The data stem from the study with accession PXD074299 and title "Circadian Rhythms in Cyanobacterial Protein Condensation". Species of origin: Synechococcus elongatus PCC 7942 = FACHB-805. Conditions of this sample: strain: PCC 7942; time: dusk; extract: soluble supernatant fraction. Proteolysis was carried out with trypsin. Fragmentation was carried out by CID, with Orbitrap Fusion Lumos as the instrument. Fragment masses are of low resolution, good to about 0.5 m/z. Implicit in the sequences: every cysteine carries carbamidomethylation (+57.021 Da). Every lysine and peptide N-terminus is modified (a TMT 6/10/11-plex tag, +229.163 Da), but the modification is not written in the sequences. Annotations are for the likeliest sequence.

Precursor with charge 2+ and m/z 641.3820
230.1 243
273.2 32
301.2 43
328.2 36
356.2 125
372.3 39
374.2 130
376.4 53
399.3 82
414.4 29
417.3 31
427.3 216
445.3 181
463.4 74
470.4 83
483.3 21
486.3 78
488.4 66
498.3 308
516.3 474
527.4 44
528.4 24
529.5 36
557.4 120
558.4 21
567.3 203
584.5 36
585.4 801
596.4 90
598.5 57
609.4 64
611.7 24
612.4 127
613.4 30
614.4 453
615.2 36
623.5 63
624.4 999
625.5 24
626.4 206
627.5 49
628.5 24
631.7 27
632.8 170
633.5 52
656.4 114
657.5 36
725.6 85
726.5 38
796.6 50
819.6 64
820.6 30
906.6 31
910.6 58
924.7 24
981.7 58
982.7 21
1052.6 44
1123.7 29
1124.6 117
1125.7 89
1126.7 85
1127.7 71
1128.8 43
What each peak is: 376.4: y1 +K, 463.4: y2 +S, 626.4: y3 +Y, 725.6: y4 +V, 796.6: y5 +A, 910.6: y6 +N, 981.7: y7 +A, 301.2: b1 +A, 372.3: b2 +A, 486.3: b3 +N, 557.4: b4 +A, 656.4: b5 +V, 819.6: b6 +Y, 906.6: b7 +S, 445.3: y2-H2O, 609.4: y3-NH3, 273.2: a1, 558.4: b4 isotope, 627.5: y3 isotope, 657.5: b5 isotope, 726.5: y4 isotope, 820.6: b6 isotope, 982.7: y7 isotope
Best hit: AANAVYSK
Confidence: 0.99
Formula: C52[13C]8H98N12[15N]2O16; Error: +0.0 ppm; Share of listed intensity explained: 21%; Backbone bonds with an ion: 7 of 7; Precursor neutral mass: 1280.749 Da; Specificity: one end was not made by the enzyme; Order not shown by the fragments: none